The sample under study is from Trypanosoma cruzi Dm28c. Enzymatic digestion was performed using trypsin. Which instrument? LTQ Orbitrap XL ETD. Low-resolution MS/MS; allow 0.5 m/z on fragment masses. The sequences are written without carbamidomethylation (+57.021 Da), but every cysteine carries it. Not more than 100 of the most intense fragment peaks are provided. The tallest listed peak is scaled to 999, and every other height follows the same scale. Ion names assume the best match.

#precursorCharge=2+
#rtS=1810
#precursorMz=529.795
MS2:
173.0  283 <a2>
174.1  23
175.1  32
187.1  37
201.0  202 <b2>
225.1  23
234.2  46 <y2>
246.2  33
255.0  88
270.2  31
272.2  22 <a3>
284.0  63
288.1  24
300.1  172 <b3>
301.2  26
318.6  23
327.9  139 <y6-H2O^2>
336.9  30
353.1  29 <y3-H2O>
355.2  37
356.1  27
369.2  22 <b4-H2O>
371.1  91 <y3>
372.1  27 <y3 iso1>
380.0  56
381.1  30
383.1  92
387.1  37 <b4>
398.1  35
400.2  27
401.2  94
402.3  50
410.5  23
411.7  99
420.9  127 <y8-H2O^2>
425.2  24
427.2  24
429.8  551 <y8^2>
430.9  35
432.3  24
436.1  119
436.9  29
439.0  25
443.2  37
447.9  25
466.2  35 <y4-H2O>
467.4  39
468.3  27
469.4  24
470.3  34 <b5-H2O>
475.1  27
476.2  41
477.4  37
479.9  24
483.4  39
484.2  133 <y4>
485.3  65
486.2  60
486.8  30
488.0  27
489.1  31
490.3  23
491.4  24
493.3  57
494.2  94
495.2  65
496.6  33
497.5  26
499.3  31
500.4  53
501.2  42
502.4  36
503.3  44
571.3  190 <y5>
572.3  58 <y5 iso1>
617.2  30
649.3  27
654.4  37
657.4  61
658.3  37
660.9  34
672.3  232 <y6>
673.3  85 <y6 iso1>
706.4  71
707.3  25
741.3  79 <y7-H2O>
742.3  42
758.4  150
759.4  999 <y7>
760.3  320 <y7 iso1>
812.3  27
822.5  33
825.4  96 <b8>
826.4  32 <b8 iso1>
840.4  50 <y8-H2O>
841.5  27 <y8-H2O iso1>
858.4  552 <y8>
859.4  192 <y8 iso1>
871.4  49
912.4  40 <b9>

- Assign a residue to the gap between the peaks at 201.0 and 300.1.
  They sit 99.1 apart, and that matches valine (V) (residue mass 99.1).

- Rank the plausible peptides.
  SLVSTSLHSK (prob. 99%)

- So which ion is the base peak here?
  m/z 759.4 represents y7, namely the last 7 residues (STSLHSK), charge 1+.

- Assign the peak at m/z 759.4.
  m/z 759.4 is due to y7, that is, the last 7 residues (STSLHSK), charge 1+.